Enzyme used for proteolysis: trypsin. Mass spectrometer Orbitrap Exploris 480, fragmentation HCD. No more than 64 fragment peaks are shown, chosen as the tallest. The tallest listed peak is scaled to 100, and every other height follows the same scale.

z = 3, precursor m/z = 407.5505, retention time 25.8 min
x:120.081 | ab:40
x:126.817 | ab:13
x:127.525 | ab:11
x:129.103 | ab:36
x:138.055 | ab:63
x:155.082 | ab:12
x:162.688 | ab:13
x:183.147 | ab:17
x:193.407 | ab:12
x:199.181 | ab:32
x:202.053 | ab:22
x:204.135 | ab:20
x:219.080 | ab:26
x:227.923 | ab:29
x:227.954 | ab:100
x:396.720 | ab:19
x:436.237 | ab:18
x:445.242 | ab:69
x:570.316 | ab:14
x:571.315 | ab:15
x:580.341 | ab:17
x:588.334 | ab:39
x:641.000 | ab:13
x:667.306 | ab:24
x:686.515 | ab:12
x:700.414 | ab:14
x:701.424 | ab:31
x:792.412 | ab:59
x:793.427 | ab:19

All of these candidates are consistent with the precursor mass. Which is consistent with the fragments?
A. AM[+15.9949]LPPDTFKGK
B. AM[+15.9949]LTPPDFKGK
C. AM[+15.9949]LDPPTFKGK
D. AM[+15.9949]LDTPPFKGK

A.

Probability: 99%
Matched peaks: imm(F) at 120.081 | y1-H2O at 129.103 | b2-CH4SO at 155.082 | y2 at 204.135 | b2 at 219.080 | y7^2+ at 396.720 | y8-H2O^2+ at 436.237 | y8^2+ at 445.242 | y5 at 580.341 | y7 at 792.412